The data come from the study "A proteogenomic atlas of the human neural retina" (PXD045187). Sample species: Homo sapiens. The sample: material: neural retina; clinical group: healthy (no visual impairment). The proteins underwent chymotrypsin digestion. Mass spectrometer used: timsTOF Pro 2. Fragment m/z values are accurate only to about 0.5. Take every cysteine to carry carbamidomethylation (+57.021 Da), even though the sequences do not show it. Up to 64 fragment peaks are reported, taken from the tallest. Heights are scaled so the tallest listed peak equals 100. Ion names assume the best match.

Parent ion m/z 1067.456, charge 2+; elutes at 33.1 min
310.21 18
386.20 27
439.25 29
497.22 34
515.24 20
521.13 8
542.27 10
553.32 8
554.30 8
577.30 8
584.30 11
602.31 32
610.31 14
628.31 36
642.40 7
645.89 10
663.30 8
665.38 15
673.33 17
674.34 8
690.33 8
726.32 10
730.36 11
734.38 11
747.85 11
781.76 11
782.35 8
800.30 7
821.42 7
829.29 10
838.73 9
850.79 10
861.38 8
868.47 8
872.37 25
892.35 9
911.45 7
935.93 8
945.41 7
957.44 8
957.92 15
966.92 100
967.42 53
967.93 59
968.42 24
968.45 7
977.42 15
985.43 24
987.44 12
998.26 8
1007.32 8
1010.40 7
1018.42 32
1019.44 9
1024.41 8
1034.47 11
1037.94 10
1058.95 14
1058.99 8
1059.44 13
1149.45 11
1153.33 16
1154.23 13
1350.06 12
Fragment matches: y2 = 310.21, y3 = 439.25, y4 = 602.31, y5 = 673.33, y8 = 1018.42, y9 = 1149.45, y16^2 = 966.92, b4 = 386.20, b5 = 515.24, b6 = 628.31, b8 = 872.37, b9 = 985.43, y4-H2O = 584.30, b5-H2O = 497.22, b6-H2O = 610.31, b7-NH3 = 726.32, a9 = 957.44, y5+i = 674.34, y8+i = 1019.44
Rank 1: SNPSELDELMSEEAYEKY
Estimated probability: 0.99
Formula: C91H136N20O37S
Explained intensity: 46%
Cleavages seen: 11 of 17
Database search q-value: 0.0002
Organism: Homo sapiens
Neutral mass: 2132.897 Da